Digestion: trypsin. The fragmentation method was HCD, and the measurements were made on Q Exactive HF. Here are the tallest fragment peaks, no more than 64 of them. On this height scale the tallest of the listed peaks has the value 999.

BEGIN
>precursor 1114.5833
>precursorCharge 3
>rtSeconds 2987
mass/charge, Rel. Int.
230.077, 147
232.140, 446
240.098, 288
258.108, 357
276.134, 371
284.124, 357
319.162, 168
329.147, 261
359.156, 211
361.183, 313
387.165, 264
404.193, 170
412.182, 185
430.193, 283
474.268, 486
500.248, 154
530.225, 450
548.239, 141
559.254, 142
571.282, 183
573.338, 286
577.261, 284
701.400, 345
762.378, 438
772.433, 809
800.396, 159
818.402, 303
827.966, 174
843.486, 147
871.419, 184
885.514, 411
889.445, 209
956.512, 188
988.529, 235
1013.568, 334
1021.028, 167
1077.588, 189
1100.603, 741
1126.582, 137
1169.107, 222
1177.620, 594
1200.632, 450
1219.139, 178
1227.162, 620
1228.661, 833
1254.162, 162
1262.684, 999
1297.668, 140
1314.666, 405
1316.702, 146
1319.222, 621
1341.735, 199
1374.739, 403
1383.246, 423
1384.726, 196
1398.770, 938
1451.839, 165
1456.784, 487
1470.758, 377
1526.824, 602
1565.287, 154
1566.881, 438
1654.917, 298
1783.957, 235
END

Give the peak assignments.
m/z 232.14: y2
m/z 361.18: y3
m/z 474.27: y4
m/z 573.34: y5
m/z 701.40: y6
m/z 772.43: y7
m/z 885.51: y8
m/z 1013.57: y9
m/z 1100.60: y10
m/z 1228.66: y11
m/z 1341.74: y12
m/z 1398.77: y13
m/z 1526.82: y14
m/z 1654.92: y15
m/z 827.97: y15++
m/z 1783.96: y16
m/z 956.51: y17++
m/z 1021.03: y18++
m/z 1077.59: y19++
m/z 1177.62: y21++
m/z 1227.16: y22++
m/z 1262.68: y23++
m/z 1319.22: y24++
m/z 1383.25: y25++
m/z 1456.78: y26++
m/z 430.19: b4
m/z 577.26: b5
m/z 818.40: b7
m/z 889.45: b8
m/z 988.53: b9
m/z 1169.11: y21-NH3++
m/z 1254.16: y23-NH3++
m/z 1374.74: y25-NH3++
m/z 284.12: b3-H2O
m/z 412.18: b4-H2O
m/z 559.25: b5-H2O
m/z 800.40: b7-H2O
m/z 871.42: b8-H2O
m/z 240.10: int EQ-H2O
m/z 258.11: int EQ
m/z 276.13: int QF
m/z 359.16: int TEQ
m/z 404.19: int QFQ

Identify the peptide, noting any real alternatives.
ATEQFQLAVEALEQEKQGLQSQIAQVLEGR - very high